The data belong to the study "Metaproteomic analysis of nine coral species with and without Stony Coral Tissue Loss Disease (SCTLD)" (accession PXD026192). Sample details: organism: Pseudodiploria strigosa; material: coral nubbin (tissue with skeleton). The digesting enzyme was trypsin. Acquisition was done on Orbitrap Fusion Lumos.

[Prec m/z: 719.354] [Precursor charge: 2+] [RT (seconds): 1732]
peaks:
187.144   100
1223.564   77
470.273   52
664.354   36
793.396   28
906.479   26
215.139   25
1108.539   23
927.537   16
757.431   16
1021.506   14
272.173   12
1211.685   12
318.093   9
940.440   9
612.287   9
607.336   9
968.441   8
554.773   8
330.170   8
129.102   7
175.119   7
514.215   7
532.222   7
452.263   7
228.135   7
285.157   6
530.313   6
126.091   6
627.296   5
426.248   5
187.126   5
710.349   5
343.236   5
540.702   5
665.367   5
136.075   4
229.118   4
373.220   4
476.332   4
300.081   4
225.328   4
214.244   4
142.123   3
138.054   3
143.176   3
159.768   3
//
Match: unknown